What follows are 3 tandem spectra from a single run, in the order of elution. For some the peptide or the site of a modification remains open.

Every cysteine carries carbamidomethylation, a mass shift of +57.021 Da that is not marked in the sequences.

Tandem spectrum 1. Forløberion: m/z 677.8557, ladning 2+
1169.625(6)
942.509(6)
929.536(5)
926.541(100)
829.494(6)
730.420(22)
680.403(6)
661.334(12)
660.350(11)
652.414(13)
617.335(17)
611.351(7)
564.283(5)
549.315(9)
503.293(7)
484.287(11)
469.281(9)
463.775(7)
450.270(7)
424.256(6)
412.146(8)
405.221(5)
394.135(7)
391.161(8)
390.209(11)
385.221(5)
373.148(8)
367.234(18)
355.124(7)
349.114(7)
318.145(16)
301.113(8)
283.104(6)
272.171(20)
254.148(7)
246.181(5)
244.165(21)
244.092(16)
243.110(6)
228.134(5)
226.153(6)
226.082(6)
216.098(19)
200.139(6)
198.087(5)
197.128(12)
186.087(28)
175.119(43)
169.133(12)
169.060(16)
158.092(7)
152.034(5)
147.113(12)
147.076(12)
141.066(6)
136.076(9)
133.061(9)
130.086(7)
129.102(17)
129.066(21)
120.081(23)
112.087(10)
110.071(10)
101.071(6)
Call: GQN(+0.98)QPVLNITNR
Confidence in the match: very strong
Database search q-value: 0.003; Residues the ladder does not order: G1-Q2, T10-N11
Fragment matches: 175.119 y(1)+; 390.209 y(3)+; 503.293 y(4)+; 617.335 y(5)+; 730.420 y(6)+; 829.494 y(7)+; 926.541 y(8)+; 463.775 y(8)++; 1169.625 y(10)+; 186.087 b(2)+; 301.113 b(3)+; 169.060 b(2)-NH3+; 283.104 b(3)-H2O+; 412.146 b(4)-NH3+; 158.092 a(2)+; 424.256 int. PVLN; 101.071 imm(Q); 112.087 imm(R-NH3)

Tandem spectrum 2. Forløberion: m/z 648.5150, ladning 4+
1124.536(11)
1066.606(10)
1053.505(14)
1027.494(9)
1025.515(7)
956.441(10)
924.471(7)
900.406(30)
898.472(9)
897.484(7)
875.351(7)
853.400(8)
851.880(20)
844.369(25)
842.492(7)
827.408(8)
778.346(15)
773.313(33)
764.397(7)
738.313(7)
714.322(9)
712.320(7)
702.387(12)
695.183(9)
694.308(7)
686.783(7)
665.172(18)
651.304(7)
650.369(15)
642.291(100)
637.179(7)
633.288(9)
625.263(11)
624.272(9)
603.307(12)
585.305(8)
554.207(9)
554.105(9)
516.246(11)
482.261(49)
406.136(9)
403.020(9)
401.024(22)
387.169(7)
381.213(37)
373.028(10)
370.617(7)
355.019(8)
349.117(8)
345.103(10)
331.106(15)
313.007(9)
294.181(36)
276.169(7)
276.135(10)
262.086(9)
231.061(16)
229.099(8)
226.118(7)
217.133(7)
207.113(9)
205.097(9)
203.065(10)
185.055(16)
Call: none found

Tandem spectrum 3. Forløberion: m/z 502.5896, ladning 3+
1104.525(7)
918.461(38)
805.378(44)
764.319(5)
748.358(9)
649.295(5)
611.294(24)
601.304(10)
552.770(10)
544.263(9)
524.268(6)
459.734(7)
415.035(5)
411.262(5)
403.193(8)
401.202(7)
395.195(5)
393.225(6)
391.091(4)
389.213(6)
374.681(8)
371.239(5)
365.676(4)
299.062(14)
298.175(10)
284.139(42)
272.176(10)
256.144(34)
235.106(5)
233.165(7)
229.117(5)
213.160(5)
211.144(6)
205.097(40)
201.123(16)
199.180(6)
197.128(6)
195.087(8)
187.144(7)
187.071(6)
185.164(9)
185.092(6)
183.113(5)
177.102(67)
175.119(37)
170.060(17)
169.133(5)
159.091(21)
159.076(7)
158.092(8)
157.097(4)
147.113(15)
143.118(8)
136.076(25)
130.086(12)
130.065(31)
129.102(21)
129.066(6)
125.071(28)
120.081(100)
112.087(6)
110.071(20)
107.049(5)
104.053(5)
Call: GFVPWLGHSMAFR selected as M+1
Confidence in the match: very strong
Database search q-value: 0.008; Residues the ladder does not order: G1-F2, A11-F12
Fragment matches: 175.119 y(1)+; 393.225 y(3)+; 524.268 y(4)+; 611.294 y(5)+; 748.358 y(6)+; 374.681 y(6)++; 805.378 y(7)+; 403.193 y(7)++; 918.461 y(8)+; 459.734 y(8)++; 552.770 y(9)++; 601.304 y(10)++; 401.202 y(10)+++; 205.097 b(2)+; 158.092 y(1)-NH3+; 365.676 y(6)-H2O++; 544.263 y(9)-NH3++; 177.102 a(2)+; 169.133 int. VP-CO; 195.087 int. GH; 197.128 int. VP; 256.144 int. PW-CO; 284.139 int. PW; 104.053 imm(M); 110.071 imm(H); 112.087 imm(R-NH3); 120.081 imm(F); 159.091 imm(W)

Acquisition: organism=Mus musculus. Method study using machine learning to classify true peptide chromatographic peaks versus noise in LC-MS/MS data. Tryptic digests of a single mouse liver were analysed unlabelled for algorithm training and evaluation, and as a 1:1 mixture of light and heavy dimethyl-labelled peptides for a quantitative test. The peptides come from proteins digested with trypsin. Analysis was carried out on Q Exactive.